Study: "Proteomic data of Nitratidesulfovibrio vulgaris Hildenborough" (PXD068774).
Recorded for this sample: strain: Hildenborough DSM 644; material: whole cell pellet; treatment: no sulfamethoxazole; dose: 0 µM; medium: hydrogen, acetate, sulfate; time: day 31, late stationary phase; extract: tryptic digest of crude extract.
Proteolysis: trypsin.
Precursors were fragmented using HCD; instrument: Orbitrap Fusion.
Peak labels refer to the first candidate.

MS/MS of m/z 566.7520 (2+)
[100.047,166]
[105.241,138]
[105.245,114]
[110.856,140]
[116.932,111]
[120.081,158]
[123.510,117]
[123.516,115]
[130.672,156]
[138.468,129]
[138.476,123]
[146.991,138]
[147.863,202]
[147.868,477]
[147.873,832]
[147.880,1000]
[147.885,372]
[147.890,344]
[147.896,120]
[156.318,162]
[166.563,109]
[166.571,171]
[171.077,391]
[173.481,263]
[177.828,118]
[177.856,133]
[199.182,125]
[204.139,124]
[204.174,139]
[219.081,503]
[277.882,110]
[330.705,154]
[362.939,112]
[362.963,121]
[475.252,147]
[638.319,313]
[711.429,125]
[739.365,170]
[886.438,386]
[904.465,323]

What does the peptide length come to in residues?
9 residues in total.

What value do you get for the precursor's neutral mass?
Result 1131.489 Da; calc: (m/z − 1.00728) × 2.

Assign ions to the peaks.
y4 = 475.25 | y5 = 638.32 | y6 = 739.37 | y7 = 886.44 | a2 = 219.08 | imm(F) = 120.08

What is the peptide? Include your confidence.
DMFTYAQEK (very strong, 99%)

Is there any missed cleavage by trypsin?
No site was missed.

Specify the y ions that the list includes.
y4, y5, y6 and y7.